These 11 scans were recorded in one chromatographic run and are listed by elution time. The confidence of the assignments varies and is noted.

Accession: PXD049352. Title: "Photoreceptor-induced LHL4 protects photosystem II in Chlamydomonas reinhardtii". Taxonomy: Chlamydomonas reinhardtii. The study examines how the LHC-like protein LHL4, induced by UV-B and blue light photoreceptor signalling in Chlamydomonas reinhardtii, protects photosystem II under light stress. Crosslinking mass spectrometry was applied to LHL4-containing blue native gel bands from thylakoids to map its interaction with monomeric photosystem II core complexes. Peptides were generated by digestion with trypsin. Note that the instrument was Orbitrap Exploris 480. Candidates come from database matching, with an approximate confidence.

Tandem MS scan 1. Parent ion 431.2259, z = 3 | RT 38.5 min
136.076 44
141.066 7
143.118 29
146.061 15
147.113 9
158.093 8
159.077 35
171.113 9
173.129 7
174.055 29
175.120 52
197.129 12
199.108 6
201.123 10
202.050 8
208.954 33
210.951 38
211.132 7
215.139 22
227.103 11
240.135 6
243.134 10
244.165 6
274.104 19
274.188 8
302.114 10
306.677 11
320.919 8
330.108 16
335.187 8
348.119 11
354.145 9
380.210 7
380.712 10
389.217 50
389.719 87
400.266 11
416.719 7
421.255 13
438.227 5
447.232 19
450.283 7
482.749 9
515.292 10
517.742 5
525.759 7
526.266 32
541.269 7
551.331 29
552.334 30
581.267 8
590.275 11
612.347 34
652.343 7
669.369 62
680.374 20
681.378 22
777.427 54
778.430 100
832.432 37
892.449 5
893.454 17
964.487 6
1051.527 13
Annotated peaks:
- y1 +R, 175.12
- y3 +FK, 450.28
- y4 +T, 551.33
- y5 +E, 680.37
- y6 +P, 777.43
- y6^2, 389.22
- y7 +D, 892.45
- y9^2 +SA, 525.76
- y1-NH3, 158.09
- y6-H2O^2, 380.21
Likeliest peptide: AGLSADPETFKR, 99%
Chemical formula: C56H90N16O19
Theoretical neutral mass: 1290.6568 Da
Precursor mass error: -0.7 ppm
Observed mass: 1290.656 Da

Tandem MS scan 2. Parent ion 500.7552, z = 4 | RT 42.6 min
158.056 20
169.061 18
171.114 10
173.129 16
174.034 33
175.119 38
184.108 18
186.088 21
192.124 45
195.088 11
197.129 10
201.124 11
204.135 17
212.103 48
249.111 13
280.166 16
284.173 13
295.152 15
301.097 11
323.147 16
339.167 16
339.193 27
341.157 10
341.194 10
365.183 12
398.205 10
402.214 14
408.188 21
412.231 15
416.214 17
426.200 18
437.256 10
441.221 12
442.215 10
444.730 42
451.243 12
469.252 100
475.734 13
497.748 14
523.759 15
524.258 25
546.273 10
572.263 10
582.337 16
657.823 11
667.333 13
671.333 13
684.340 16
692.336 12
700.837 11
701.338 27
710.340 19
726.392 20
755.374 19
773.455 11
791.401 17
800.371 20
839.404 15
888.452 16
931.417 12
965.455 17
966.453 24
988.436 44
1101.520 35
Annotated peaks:
- y2 +HK, 284.17
- y3 +G, 341.19
- y4 +A, 412.23
- y5 +G, 469.25
- y6 +L, 582.34
- y8 +GS, 726.39
- b6, 684.34
- b7 +A, 755.37
- y9-H2O^2, 398.21
- y12-NH3^2, 546.27
- b2-CH4SO, 212.10
- b4-H2O, 442.22
- b14-H2O^2, 700.84
- int GAG, 186.09
- int GAGH, 323.15
- int PPSG, 339.17
- int PPSGS, 426.20
Likeliest peptide: M(ox)QAILE(-h2o)AHTPPSGSLGAGHK, 20% / M(ox)QAILEAHTPPS(-h2o)GSLGAGHK, 10%
Observed mass: 1998.992 Da

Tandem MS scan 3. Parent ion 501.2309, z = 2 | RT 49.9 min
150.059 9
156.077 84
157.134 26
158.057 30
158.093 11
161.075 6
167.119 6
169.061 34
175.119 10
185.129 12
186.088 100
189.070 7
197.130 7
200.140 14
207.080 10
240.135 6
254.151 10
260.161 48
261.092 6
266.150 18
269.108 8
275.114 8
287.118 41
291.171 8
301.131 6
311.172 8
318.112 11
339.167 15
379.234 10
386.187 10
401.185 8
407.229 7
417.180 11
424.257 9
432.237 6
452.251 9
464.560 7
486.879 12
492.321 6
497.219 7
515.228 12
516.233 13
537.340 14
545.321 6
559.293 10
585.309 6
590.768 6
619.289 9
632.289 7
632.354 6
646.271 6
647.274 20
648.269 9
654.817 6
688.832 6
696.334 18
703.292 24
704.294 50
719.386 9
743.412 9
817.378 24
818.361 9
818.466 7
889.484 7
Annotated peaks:
- y1 +H, 156.08
- y2 +M, 287.12
- y3 +V, 386.19
- y4 +E, 515.23
- y5 +M, 646.27
- y6 +G, 703.29
- b2 +AN, 186.09
- y2-H2O, 269.11
- y4-H2O, 497.22
- b2-NH3, 169.06
- b4-NH3, 339.17
- a2, 158.09
- int GME, 318.11
- int GMEV, 417.18
Likeliest peptide: ANLGMEVMH, 99%
Chemical formula: C41H68N12O13S2
Theoretical neutral mass: 1000.4470 Da
Precursor mass error: +0.2 ppm
From protein: Photosystem II protein D1 (psbA, P07753)
Observed mass: 1000.447 Da

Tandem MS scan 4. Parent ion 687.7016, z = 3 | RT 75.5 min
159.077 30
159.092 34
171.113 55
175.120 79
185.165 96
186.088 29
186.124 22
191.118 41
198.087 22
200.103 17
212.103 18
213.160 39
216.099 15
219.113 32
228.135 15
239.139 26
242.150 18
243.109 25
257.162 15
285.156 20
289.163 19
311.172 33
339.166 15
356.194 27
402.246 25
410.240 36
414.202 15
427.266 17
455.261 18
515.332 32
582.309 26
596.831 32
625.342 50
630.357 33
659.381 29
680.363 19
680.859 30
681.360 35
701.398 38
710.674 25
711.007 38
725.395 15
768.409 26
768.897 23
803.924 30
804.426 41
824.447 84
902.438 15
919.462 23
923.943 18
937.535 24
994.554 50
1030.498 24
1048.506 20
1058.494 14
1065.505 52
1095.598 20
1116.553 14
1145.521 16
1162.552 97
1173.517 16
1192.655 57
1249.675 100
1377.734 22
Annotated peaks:
- y1 +R, 175.12
- y4 +YLM, 582.31
- y6 +GK(cam), 824.45
- y7 +L, 937.54
- y8 +G, 994.55
- y9 +T, 1095.60
- y10 +P, 1192.66
- y10^2, 596.83
- y11 +G, 1249.68
- y11^2, 625.34
- y12 +Q, 1377.73
- y14^2 +SA, 768.41
- y15^2 +A, 803.92
- b2 +LG, 171.11
- b3 +A, 242.15
- b4 +N, 356.19
- b5 +V, 455.26
- y12-H2O^2, 680.36
- y12-NH3^2, 680.86
- b4-NH3, 339.17
- a5, 427.27
- int GLG, 228.14
- int GAN, 243.11
- int ANV, 285.16
- y12-NH3^2 iso1, 681.36
- y15^2 iso1, 804.43
Likeliest peptide: LGANVASAQGPTGLGK(cam)YLMR, 75%
Observed mass: 2060.083 Da

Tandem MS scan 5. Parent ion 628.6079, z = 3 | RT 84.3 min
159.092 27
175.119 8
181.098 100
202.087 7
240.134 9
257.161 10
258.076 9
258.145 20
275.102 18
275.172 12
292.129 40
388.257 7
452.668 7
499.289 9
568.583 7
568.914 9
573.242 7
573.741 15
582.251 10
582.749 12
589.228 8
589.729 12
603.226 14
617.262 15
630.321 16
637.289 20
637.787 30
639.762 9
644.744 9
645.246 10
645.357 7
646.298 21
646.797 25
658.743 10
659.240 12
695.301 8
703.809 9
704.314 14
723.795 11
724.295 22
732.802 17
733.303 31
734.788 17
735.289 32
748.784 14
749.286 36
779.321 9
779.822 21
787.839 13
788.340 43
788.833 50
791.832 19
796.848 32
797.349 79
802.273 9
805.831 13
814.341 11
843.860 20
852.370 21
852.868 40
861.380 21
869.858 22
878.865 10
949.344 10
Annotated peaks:
- y1 +R, 175.12
- y12^2, 695.30
- b5, 582.25
- b12^2, 645.25
- y15-NH3^2, 852.37
- y15-NH3^2 iso1, 852.87
Likeliest peptide: YHGHSM(diox)SDPGSTYRTR, 35%
Observed mass: 1882.802 Da

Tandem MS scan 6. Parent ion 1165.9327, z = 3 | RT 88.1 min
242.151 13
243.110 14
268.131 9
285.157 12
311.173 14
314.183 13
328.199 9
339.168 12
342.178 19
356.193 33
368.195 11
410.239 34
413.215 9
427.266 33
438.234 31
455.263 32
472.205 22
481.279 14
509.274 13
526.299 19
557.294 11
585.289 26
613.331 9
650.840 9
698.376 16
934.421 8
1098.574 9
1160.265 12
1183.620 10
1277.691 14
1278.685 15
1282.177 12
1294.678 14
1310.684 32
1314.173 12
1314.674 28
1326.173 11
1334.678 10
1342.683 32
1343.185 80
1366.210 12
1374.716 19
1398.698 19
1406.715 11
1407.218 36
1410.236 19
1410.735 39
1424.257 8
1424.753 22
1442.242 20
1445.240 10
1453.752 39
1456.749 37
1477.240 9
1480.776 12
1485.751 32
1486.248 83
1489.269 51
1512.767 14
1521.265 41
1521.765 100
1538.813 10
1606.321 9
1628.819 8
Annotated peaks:
- y24^2, 1314.17
- y25^2 +G, 1342.68
- y26^2 +Q, 1406.72
- y27^2 +A, 1442.24
- y28^2 +S, 1485.75
- y29^2 +A, 1521.27
- b3 +LGA, 242.15
- b4 +N, 356.19
- b5 +V, 455.26
- b6 +A, 526.30
- b7 +S, 613.33
- b15, 1294.68
- y24-CH4SO^2, 1282.18
- y25-CH4SO^2, 1310.68
- y26-CH4SO^2, 1374.72
- y27-CH4SO^2, 1410.24
- y28-CH4SO^2, 1453.75
- y28-NH3^2, 1477.24
- y29-CH4SO^2, 1489.27
- b4-NH3, 339.17
- b5-NH3, 438.23
- b6-NH3, 509.27
- a4, 328.20
- a5, 427.27
- precursor-NH3^3, 1160.27
- int GAN, 243.11
- int ANV, 285.16
- int GANV, 342.18
- y24^2 iso1, 1314.67
- y25^2 iso1, 1343.19
- y27-CH4SO^2 iso1, 1410.74
- y28^2 iso1, 1486.25
- y29^2 iso1, 1521.77
Likeliest peptide: LGANVASAQGPTGLGKYLMRSPTGEIIFGGETM(ox)R, 20% / LGANVASAQGPTGLGKYLM(ox)RSPTGEIIFGGETMR, 15%
Observed mass: 3494.776 Da

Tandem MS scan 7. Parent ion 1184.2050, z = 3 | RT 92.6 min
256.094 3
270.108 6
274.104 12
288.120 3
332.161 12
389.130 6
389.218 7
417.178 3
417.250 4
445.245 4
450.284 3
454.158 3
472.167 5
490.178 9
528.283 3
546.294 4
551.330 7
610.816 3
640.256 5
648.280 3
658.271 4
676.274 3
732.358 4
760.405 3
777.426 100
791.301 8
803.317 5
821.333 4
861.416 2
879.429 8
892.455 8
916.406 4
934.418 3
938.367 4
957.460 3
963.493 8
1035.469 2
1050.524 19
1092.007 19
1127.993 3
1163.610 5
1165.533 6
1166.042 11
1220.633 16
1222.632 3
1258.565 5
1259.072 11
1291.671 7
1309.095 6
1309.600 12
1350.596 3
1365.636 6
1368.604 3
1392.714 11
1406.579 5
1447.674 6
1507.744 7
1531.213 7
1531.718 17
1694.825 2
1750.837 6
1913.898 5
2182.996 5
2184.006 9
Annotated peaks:
- y3 +FKR, 450.28
- y4 +T, 551.33
- y6 +PE, 777.43
- y6^2, 389.22
- y7 +D, 892.46
- y8 +A, 963.49
- y9 +S, 1050.52
- y10 +L, 1163.61
- y11 +G, 1220.63
- y11^2, 610.82
- y12 +A, 1291.67
- y13 +T, 1392.71
- y14 +D, 1507.74
- y16 +GW, 1750.84
- y17 +Y, 1913.90
- y17^2, 957.46
- y20 +PGD, 2183.00
- y20^2, 1092.01
- y21^2 +F, 1165.53
- y23^2 +GE, 1258.57
- y24^2 +T, 1309.10
- y25^2 +L, 1365.64
- y28^2 +PAY, 1531.21
- b3 +SEG, 274.10
- b4 +D, 389.13
- b5 +T, 490.18
- b7 +PA, 658.27
- b8 +Y, 821.33
- b9 +L, 934.42
- b10 +T, 1035.47
- b13 +GEF, 1368.60
- y6-NH3, 760.41
- b3-H2O, 256.09
- b5-H2O, 472.17
- b7-H2O, 640.26
- b8-H2O, 803.32
- b9-H2O, 916.41
- b13-H2O, 1350.60
- int PGD, 270.11
- int TGE, 288.12
- int PAY, 332.16
- int FPGD, 417.18
- int PAYL, 445.25
- int PAYLT, 546.29
- int PGDYGW, 676.27
- y21^2 iso1, 1166.04
- y23^2 iso1, 1259.07
- y24^2 iso1, 1309.60
- y28^2 iso1, 1531.72
- y20 iso1, 2184.01
Likeliest peptide: SEGDTPAYLTGEFPGDYGWDTAGLSADPETFKR, 99%
Chemical formula: C158H224N38O56
Theoretical neutral mass: 3549.5848 Da
Precursor mass error: +2.3 ppm
Observed mass: 3549.593 Da

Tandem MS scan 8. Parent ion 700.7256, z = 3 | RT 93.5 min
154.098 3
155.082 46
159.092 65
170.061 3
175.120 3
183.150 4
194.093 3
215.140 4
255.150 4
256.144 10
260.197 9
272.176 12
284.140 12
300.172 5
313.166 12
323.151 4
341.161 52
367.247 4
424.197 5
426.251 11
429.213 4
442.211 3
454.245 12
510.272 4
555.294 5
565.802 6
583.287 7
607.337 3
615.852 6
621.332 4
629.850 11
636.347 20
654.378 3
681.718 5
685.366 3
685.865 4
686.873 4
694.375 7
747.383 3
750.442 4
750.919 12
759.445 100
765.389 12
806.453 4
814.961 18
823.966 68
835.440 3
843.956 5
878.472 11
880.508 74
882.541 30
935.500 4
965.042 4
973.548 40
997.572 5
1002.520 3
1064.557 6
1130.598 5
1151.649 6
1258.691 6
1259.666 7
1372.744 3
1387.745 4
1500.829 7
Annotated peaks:
- y2 +LK, 260.20
- y9, 997.57
- y11 +GP, 1151.65
- y12^2 +R, 654.38
- y14^2 +PL, 759.45
- y15^2 +E, 823.97
- y16^2 +L, 880.51
- y17^2 +W, 973.55
- y18^3 +P, 681.72
- b2 +GP, 155.08
- b3 +W, 341.16
- b4 +L, 454.25
- b5 +E, 583.29
- b13^2, 685.87
- y8-H2O, 882.54
- y14-H2O^2, 750.44
- y15-H2O^2, 814.96
- y17-NH3^2, 965.04
- b3-H2O, 323.15
- a3, 313.17
- a4, 426.25
- a5, 555.29
- int PW-CO, 256.14
- int WL-CO, 272.18
- int PW, 284.14
- int WL, 300.17
- int PLR, 367.25
- int WLE, 429.21
- W immonium, 159.09
Likeliest peptide: GPWLEPLRGPN(-nh3)GLDLNKLK, 40% / GPWLEPLRGPNGLDLN(-nh3)KLK, 30%
Observed mass: 2099.155 Da

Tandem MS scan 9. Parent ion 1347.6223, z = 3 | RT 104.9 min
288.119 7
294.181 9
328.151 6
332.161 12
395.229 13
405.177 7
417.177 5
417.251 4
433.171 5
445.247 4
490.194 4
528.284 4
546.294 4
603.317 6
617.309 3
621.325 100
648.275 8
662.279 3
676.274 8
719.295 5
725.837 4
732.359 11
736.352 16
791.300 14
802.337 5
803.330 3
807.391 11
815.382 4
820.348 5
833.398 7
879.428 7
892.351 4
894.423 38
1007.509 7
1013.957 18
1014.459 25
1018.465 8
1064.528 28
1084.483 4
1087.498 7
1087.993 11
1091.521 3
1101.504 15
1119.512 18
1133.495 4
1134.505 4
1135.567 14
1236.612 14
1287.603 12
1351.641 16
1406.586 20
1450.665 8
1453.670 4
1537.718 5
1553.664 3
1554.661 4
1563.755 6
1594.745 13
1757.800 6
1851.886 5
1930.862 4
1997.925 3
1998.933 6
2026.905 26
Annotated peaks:
- y2 +FK, 294.18
- y3 +T, 395.23
- y5 +PE, 621.33
- y6 +D, 736.35
- y7 +A, 807.39
- y8 +S, 894.42
- y9 +L, 1007.51
- y10 +G, 1064.53
- y11 +A, 1135.57
- y12 +T, 1236.61
- y13 +D, 1351.64
- y14 +W, 1537.72
- y15 +G, 1594.75
- y16 +Y, 1757.80
- y19 +PGD, 2026.91
- y19^2, 1013.96
- y20^2 +F, 1087.50
- b5, 617.31
- y5-H2O, 603.32
- b7-H2O, 815.38
- int TGE, 288.12
- int PET, 328.15
- int PAY, 332.16
- int GPYS, 405.18
- int FPGD, 417.18
- int PGDY, 433.17
- int PAYL, 445.25
- int PGDYG, 490.19
- int PAYLT, 546.29
- int PGDYGW, 676.27
- y19^2 iso1, 1014.46
- y20^2 iso1, 1087.99
Likeliest peptide: WLGPYSENSTPAYLTGEFPGDYGWDTAGLSADPETFK isolated at M+1, 85%
Chemical formula: C186H255N41O61
Theoretical neutral mass: 4038.8112 Da
Observed mass: 4039.845 Da (M+1 peak)

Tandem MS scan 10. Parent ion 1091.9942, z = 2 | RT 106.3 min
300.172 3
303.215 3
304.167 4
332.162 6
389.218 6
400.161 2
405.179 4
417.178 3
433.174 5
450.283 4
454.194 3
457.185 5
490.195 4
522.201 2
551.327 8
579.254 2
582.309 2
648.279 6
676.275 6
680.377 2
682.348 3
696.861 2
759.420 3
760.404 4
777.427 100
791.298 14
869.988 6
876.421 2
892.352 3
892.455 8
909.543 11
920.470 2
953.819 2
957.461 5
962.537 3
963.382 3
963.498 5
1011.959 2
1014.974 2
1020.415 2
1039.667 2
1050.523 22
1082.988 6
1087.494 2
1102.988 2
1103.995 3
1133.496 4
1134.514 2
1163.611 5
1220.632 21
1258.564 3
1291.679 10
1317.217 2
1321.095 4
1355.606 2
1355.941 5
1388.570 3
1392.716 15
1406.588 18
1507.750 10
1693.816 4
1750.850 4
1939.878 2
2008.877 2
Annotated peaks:
- y2 +KR, 303.22
- y3 +F, 450.28
- y4 +T, 551.33
- y5 +E, 680.38
- y6 +P, 777.43
- y7 +D, 892.46
- y8 +A, 963.50
- y9 +S, 1050.52
- y10 +L, 1163.61
- y10^2, 582.31
- y11 +G, 1220.63
- y12 +A, 1291.68
- y13 +T, 1392.72
- y13^2, 696.86
- y14 +D, 1507.75
- y15 +W, 1693.82
- y16 +G, 1750.85
- y17^2 +Y, 957.46
- y18^2 +D, 1014.97
- b4, 433.17
- b5 +G, 490.20
- b6 +W, 676.28
- b7 +D, 791.30
- b8 +T, 892.35
- b9 +A, 963.38
- b10 +G, 1020.42
- b11 +L, 1133.50
- b14 +SAD, 1406.59
- b19, 2008.88
- y6-H2O, 759.42
- y6-NH3, 760.40
- b14-H2O, 1388.57
- a4, 405.18
- a6, 648.28
- int DYGW, 522.20
Likeliest peptide: PGDYGWDTAGLSADPETFKR, 90%
Chemical formula: C97H139N25O33
Theoretical neutral mass: 2181.9967 Da
Precursor mass error: -10.5 ppm
Observed mass: 2181.974 Da

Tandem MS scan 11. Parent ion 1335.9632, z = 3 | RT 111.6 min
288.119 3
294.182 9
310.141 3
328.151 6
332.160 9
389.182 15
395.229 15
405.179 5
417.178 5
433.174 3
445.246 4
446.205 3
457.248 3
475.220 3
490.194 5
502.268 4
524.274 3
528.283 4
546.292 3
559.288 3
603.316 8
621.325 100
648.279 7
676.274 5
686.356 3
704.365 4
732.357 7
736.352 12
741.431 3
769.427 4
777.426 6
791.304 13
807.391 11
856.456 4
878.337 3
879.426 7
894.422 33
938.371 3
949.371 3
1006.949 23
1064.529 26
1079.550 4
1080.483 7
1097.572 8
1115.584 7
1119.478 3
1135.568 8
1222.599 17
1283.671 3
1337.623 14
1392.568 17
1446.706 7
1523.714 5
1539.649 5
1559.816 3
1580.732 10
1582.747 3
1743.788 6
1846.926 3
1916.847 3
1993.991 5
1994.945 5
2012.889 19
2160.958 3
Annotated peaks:
- y2 +FK, 294.18
- y3 +T, 395.23
- y4 +E, 524.27
- y5 +P, 621.33
- y6 +D, 736.35
- y7 +A, 807.39
- y8 +S, 894.42
- y10 +GL, 1064.53
- y11 +A, 1135.57
- y12 +S, 1222.60
- y13 +D, 1337.62
- y14 +W, 1523.71
- y15 +G, 1580.73
- y16 +Y, 1743.79
- y19 +PGD, 2012.89
- y19^2, 1006.95
- y20^2 +F, 1080.48
- b3 +GLW(diox), 389.18
- b4 +L, 502.27
- b5 +G, 559.29
- b7 +PL, 769.43
- b8 +S, 856.46
- b11 +GTT, 1115.58
- b13 +PA, 1283.67
- b15 +YL, 1559.82
- b18 +TGE, 1846.93
- b19 +F, 1993.99
- y5-H2O, 603.32
- b11-H2O, 1097.57
- a7, 741.43
- int TGE, 288.12
- int PET-H2O, 310.14
- int PET, 328.15
- int LW(diox), 332.16
- int FPGD, 417.18
- int PGDY, 433.17
- int LW(diox)L, 445.25
- int PETF, 475.22
- int PGDYG, 490.19
- int PAYLT, 546.29
- int PGDYGW, 676.27
Likeliest peptide: GLW(diox)LGPLSGTTPAYLTGEFPGDYGWDSAGLSADPETFK, 85%
Chemical formula: C184H261N41O60
Theoretical neutral mass: 4004.8632 Da
Precursor mass error: +1.1 ppm
From protein: Chlorophyll a-b binding protein, chloroplastic (Lhcb3, Q9ZSJ4)
Observed mass: 4004.868 Da